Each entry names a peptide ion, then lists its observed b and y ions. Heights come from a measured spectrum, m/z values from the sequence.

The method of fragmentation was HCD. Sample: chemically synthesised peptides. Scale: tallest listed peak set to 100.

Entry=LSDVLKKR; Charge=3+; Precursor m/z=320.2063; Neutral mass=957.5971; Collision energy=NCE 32
[175.119,54] (y1+)
[201.123,2] (b2+)
[216.158,2] (y3++)
[272.700,12] (y4++)
[303.214,27] (y2+)
[316.150,1] (b3+)
[322.234,19] (y5++)
[379.748,13] (y6++)
[423.264,18] (y7++)
[431.309,70] (y3+)
[544.393,100] (y4+)
[643.461,30] (y5+)
[758.488,6] (y6+)

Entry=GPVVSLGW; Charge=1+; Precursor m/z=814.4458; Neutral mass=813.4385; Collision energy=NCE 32
[155.081,36] (b2+)
[205.097,16] (y1+)
[254.150,100] (b3+)
[262.119,68] (y2+)
[353.218,21] (b4+)
[375.203,19] (y3+)
[440.250,23] (b5+)
[462.235,12] (y4+)
[553.334,16] (b6+)

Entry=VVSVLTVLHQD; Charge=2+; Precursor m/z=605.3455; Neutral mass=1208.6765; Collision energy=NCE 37
[134.045,6] (y1+)
[199.144,68] (b2+)
[262.103,23] (y2+)
[286.176,31] (b3+)
[385.245,3] (b4+)
[399.162,100] (y3+)
[512.246,36] (y4+)
[611.315,17] (y5+)
[712.362,35] (y6+)
[825.446,27] (y7+)
[924.515,5] (y8+)
[1011.547,28] (y9+)

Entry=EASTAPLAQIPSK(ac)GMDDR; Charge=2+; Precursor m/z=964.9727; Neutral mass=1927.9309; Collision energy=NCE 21
[175.119,2] (y1+)
[389.167,2] (b4+)
[460.204,17] (b5+)
[593.235,8] (y5+)
[670.341,3] (b7+)
[735.375,71] (y13++)
[741.378,7] (b8+)
[770.893,8] (y14++)
[821.417,2] (y15++)
[864.933,7] (y16++)
[869.436,8] (b9+)
[947.425,100] (y8+)
[982.520,31] (b10+)
[1060.509,23] (y9+)
[1188.568,24] (y10+)
[1259.605,15] (y11+)
[1469.742,64] (y13+)

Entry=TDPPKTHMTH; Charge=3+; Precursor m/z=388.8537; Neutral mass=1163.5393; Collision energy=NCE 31
[129.066,31] (y2++)
[156.077,73] (y1+)
[217.082,30] (b2+)
[257.124,21] (y2+)
[377.687,9] (y6++)
[388.165,17] (y3+)
[426.213,100] (y7++)
[474.740,88] (y8++)
[525.224,10] (y4+)
[626.271,18] (y5+)
[754.366,11] (y6+)
[851.419,23] (y7+)

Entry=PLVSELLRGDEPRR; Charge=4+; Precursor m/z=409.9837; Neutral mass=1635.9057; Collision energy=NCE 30
[175.119,24] (y1+)
[211.144,22] (b2+)
[214.640,100] (y3++)
[279.161,26] (y4++)
[310.213,3] (b3+)
[365.186,3] (y6++)
[371.216,4] (y9+++)
[428.273,5] (y3+)
[443.236,27] (y7++)
[476.264,85] (y12+++)
[499.778,2] (y8++)
[513.958,37] (y13+++)
[526.287,2] (b5+)
[556.320,6] (y9++)
[557.315,5] (y4+)
[620.841,7] (y10++)
[664.357,67] (y11++)
[713.892,13] (y12++)

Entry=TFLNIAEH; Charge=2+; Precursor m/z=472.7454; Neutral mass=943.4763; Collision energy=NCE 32
[156.077,100] (y1+)
[249.123,75] (b2+)
[285.119,41] (y2+)
[356.156,58] (y3+)
[362.207,4] (b3+)
[469.241,27] (y4+)
[476.250,3] (b4+)
[583.283,53] (y5+)
[696.367,87] (y6+)
[843.436,5] (y7+)

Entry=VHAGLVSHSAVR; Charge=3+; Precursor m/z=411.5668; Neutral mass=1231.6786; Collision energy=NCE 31
[175.119,47] (y1+)
[237.135,69] (b2+)
[274.187,5] (y2+)
[285.161,28] (y5++)
[308.172,11] (b3+)
[328.677,25] (y6++)
[345.224,16] (y3+)
[365.193,6] (b4+)
[378.212,17] (y7++)
[432.257,100] (y4+)
[434.754,6] (y8++)
[463.264,16] (y9++)
[478.277,20] (b5+)
[498.783,28] (y10++)
[567.312,9] (y11++)
[569.315,42] (y5+)
[577.346,5] (b6+)
[656.347,78] (y6+)
[664.378,5] (b7+)
[755.416,25] (y7+)
[925.521,5] (y9+)
[996.559,3] (y10+)

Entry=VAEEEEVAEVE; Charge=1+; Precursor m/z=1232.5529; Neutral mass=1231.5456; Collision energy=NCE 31
[171.113,14] (b2+)
[300.155,34] (b3+)
[429.198,44] (b4+)
[558.241,47] (b5+)
[687.283,100] (b6+)
[786.352,45] (b7+)
[857.389,37] (b8+)
[986.431,26] (b9+)

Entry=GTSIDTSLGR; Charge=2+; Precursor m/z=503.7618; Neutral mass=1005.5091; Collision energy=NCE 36
[159.076,9] (b2+)
[175.119,8] (y1+)
[232.140,7] (y2+)
[246.108,2] (b3+)
[345.224,6] (y3+)
[432.257,18] (y4+)
[533.304,60] (y5+)
[648.331,100] (y6+)
[761.415,17] (y7+)
[848.447,24] (y8+)

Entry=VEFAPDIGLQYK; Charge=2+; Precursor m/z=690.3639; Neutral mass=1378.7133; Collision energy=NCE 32
[147.113,3] (y1+)
[229.118,100] (b2+)
[310.176,7] (y2+)
[376.187,39] (b3+)
[438.235,12] (y3+)
[447.224,4] (b4+)
[467.256,38] (y8++)
[502.774,2] (y9++)
[551.319,6] (y4+)
[608.340,23] (y5+)
[721.424,28] (y6+)
[836.451,11] (y7+)
[933.504,84] (y8+)
[1004.541,16] (y9+)
[1151.609,19] (y10+)
[1280.652,1] (y11+)